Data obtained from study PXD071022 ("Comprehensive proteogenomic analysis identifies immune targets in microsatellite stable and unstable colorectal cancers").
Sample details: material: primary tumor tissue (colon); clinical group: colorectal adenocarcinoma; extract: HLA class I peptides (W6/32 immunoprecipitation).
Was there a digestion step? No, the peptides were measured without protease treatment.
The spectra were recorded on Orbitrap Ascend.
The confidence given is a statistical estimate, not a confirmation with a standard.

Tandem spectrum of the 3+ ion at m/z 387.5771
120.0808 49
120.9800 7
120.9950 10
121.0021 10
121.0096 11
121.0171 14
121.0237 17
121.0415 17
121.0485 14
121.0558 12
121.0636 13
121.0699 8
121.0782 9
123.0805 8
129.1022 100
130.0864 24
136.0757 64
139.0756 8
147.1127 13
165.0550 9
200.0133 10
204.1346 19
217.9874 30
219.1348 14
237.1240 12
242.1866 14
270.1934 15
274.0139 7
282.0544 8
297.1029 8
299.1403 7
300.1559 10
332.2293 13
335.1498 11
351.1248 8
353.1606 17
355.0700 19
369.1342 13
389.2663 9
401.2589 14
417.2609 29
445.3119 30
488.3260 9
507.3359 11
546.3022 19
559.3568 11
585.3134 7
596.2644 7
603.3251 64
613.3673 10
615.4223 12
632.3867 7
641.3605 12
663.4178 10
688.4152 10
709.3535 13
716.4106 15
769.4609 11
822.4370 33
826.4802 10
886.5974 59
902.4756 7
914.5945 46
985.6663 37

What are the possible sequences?
* RLFEGIIKGK	confident

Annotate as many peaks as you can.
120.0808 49 immonium F
120.9800 7 ?
120.9950 10 ?
121.0021 10 ?
121.0096 11 ?
121.0171 14 ?
121.0237 17 ?
121.0415 17 ?
121.0485 14 ?
121.0558 12 ?
121.0636 13 ?
121.0699 8 ?
121.0782 9 ?
123.0805 8 ?
129.1022 100 y_1-H2O
130.0864 24 y_1-NH3
136.0757 64 ?
139.0756 8 ?
147.1127 13 y_1
165.0550 9 ?
200.0133 10 ?
204.1346 19 y_2
217.9874 30 ?
219.1348 14 ?
237.1240 12 ?
242.1866 14 ?
270.1934 15 b_2
274.0139 7 ?
282.0544 8 ?
297.1029 8 ?
299.1403 7 ?
300.1559 10 int EGI
332.2293 13 y_3
335.1498 11 ?
351.1248 8 ?
353.1606 17 ?
355.0700 19 ?
369.1342 13 ?
389.2663 9 a_3
401.2589 14 ?
417.2609 29 b_3
445.3119 30 y_4
488.3260 9 ?
507.3359 11 ?
546.3022 19 b_4
559.3568 11 ?
585.3134 7 b_5-H2O
596.2644 7 ?
603.3251 64 b_5
613.3673 10 ?
615.4223 12 y_6
632.3867 7 ?
641.3605 12 ?
663.4178 10 ?
688.4152 10 a_6
709.3535 13 ?
716.4106 15 b_6
769.4609 11 ?
822.4370 33 ?
826.4802 10 ?
886.5974 59 ?
902.4756 7 ?
914.5945 46 ?
985.6663 37 ?

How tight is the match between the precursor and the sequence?
The m/z calculates to 387.5765, so the error is +1.5 ppm.

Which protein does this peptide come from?
Peripheral plasma membrane protein CASK (CASK, O14936), residues 225 to 234.